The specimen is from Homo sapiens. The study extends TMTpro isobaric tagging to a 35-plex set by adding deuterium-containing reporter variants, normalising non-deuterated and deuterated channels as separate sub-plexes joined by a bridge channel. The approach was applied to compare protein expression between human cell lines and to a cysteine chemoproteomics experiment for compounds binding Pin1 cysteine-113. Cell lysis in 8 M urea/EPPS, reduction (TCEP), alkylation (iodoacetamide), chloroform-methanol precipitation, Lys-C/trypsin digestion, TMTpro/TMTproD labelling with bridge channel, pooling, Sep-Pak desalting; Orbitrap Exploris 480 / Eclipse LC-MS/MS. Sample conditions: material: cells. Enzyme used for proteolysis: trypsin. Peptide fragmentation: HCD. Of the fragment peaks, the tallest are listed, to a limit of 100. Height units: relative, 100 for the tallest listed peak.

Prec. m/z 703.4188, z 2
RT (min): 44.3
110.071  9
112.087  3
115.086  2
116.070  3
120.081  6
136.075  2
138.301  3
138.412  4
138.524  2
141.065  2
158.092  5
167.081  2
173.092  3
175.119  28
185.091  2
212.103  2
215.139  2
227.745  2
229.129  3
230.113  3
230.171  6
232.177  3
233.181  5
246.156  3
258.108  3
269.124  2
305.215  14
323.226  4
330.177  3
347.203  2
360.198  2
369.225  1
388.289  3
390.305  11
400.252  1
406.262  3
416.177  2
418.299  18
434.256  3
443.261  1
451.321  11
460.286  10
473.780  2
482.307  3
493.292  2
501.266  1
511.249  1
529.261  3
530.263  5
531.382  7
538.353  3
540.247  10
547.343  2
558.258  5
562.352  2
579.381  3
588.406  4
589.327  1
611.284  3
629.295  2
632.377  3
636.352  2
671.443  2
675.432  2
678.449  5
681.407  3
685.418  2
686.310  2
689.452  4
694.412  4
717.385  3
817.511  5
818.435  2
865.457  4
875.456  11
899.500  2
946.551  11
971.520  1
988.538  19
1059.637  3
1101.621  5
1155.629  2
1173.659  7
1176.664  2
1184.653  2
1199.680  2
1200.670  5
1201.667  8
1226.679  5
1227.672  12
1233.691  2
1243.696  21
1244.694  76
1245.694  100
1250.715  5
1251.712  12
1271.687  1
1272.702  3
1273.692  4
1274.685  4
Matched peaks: 175.12 (y1 +R), 246.16 (y2 +A), 347.20 (y3 +T), 460.29 (y4 +I), 589.33 (y5 +E), 717.39 (y6 +Q), 818.44 (y7 +T), 875.46 (y8 +G), 988.54 (y9 +L), 418.30 (b1 +[TMTpro]-I), 531.38 (b2 +L), 588.41 (b3 +G), 689.45 (b4 +T), 817.51 (b5 +Q), 946.55 (b6 +E), 1059.64 (b7 +I), 158.09 (y1-NH3), 229.13 (y2-NH3), 330.18 (y3-NH3), 443.26 (y4-NH3), 971.52 (y9-NH3), 671.44 (b4-H2O), 390.31 (a1), 694.41 (precursor-H2O 2+), 416.18 (int GTQE), 112.09 (immonium R-NH3), 305.22 (cleaved tag)
Rank 1: [TMTpro]-ILGTQEITAR
Estimated confidence: very high
Theoretical neutral mass: 1404.8261 Da
Precursor mass error: -2.2 ppm
Matched intensity: 29%
Bonds covered: 9 of 9